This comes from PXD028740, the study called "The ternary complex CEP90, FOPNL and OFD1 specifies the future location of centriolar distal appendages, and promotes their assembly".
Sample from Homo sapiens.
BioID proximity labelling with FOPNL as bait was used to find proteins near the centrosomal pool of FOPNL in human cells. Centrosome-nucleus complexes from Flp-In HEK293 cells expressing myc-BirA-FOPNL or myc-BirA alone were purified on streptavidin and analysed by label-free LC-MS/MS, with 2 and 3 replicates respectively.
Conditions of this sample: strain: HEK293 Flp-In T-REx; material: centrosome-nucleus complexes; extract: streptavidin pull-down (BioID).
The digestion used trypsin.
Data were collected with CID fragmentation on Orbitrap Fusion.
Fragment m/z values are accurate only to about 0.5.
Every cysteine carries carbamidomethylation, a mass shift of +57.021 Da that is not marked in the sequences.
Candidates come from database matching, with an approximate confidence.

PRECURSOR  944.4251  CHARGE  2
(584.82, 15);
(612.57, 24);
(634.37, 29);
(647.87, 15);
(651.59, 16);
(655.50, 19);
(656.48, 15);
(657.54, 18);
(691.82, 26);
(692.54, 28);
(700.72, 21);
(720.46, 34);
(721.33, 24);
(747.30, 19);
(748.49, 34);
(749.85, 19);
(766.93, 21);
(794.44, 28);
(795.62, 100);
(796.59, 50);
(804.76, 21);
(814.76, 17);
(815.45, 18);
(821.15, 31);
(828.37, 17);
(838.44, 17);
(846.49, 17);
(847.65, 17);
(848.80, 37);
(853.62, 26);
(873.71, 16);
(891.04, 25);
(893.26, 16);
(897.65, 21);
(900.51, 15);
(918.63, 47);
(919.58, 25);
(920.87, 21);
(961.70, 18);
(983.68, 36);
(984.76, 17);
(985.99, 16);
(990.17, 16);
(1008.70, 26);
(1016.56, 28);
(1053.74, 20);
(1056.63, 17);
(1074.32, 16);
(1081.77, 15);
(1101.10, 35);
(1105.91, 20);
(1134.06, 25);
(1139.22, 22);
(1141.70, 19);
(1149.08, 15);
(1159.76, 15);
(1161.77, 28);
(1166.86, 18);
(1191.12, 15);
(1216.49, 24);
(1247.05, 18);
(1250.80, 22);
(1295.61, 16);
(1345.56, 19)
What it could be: {"VDFSPDMSYVISGDGNGK": "possible"}
Matched peaks: 634.37 -> y7 | 747.30 -> y8 +I | 846.49 -> y9 +V | 720.46 -> y14++